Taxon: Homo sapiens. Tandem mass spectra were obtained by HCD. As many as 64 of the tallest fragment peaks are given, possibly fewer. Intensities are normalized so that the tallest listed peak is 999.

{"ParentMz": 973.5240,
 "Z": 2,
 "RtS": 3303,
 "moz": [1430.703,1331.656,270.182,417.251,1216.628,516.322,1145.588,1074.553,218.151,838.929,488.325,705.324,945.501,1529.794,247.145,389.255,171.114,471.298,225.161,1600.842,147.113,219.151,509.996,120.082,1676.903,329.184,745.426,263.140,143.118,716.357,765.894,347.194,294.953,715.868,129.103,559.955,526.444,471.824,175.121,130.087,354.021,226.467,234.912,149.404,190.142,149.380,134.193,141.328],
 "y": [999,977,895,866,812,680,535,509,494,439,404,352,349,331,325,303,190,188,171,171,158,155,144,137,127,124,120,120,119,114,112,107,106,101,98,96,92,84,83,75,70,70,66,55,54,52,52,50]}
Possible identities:
1. GLVFVVDAAEAERLEEAK (99%)
Calculated mass: 1945.0157 Da
Precursor error: +9.1 ppm
Matched intensity: 81%
Cleavages seen: 13 of 17
Protein: ADP-ribosylation factor-like protein 4D (ARL4D, P49703)
Observed mass: 1945.033 Da
Order taken from the database: G1-L2, A11-E12, R13-E15
Fragment matches:
y13 1430.703
y12 1331.656
b3 270.182
b4 417.251
y11 1216.628
b5 516.322
y10 1145.588
y9 1074.553
y2 218.151
y15(2+) 838.929
a5 488.325
y8 945.501
y14 1529.794
VF internal 247.145
a4 389.255
b2 171.114
y1 147.113
VF-CO internal 219.151
immonium F 120.082
y3-H2O 329.184
y6 745.426
a2 143.118
y3 347.194
y13(2+) 715.868
y1-H2O 129.103
y1-NH3 130.087